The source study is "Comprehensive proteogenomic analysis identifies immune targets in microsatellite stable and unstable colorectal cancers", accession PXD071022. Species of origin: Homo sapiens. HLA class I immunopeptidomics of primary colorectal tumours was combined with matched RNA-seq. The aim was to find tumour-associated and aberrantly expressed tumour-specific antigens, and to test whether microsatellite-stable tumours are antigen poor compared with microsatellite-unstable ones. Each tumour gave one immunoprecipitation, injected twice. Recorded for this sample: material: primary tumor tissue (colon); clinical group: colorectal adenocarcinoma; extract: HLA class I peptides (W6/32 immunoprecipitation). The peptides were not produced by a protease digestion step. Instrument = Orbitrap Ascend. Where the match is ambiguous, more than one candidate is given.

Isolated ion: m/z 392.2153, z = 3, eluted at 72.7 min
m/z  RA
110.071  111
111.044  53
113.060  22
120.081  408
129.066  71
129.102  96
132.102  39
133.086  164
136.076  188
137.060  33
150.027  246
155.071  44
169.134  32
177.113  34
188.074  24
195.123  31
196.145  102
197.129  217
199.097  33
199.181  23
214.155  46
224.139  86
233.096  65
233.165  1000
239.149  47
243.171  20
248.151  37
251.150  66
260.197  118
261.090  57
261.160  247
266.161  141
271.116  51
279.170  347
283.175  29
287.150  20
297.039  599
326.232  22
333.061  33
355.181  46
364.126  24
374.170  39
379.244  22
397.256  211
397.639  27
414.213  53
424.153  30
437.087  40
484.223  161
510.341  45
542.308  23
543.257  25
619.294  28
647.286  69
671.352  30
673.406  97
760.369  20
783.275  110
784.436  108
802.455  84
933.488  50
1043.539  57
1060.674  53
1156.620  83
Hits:
* QIMEYIHKI (prob. 0.99)
PTMs: none | Chemical formula: C54H87N13O14S | Theoretical neutral mass: 1173.6216 Da | Mass error: +2.1 ppm | Intensity explained: 26% | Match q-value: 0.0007 | Protein: Rho guanine nucleotide exchange factor 12 (ARHGEF12, Q9NZN5) | Residues: 1502-1510 | Neutral mass: 1173.624 Da | Order not fixed by the main ion series: Q1-I2
Matched peaks: y1 132.102, y2 260.197, y3 397.256, y4 510.341, y5 673.406, y6 802.455, y7 933.488, b8 1043.539, y2-NH3 243.171, y3-H2O 379.244, y6-H2O 784.436, b2-H2O 224.139, b3-H2O 355.181, b4-H2O 484.223, b5-H2O 647.286, b6-H2O 760.369, a2 214.155, internal-YIH 414.213, internal-MEY 424.153, internal-YIHK 542.308, internal-EYIH 543.257, immonium H 110.071, immonium Y 136.076